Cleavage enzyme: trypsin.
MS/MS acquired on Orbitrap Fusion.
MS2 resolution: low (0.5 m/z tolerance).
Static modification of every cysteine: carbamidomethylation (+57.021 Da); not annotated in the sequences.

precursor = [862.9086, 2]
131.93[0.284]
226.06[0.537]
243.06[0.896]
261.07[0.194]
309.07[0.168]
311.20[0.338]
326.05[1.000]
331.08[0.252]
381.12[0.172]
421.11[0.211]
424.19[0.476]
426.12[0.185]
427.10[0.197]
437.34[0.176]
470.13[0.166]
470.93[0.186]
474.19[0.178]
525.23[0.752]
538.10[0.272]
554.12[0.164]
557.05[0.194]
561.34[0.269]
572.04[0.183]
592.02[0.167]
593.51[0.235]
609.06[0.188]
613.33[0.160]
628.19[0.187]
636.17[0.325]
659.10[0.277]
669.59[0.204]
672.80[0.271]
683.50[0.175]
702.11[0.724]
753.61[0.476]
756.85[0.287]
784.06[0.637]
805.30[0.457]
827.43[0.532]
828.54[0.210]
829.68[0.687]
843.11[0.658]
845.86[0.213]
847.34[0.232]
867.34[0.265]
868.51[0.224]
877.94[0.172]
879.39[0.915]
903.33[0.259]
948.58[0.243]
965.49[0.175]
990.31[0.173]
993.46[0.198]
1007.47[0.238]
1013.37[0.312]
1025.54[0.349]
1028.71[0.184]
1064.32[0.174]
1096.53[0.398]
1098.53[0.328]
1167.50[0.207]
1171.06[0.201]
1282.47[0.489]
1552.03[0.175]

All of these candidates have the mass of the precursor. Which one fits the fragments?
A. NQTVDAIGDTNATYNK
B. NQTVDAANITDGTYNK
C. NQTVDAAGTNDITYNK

Best fit: C
Matched b and y ions per candidate: 7 for A, 9 for B and 11 for C.

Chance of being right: 0.99
Ion assignments:
226.06	b2-NH3+
243.06	b2+
261.07	y2+
326.05	b3-H2O+
424.19	y3+
426.12	b4-NH3+
525.23	y4+
753.61	y6+
867.34	y7+
1007.47	y9-H2O+
1025.54	y9+
1096.53	y10+
1167.50	y11+
1282.47	y12+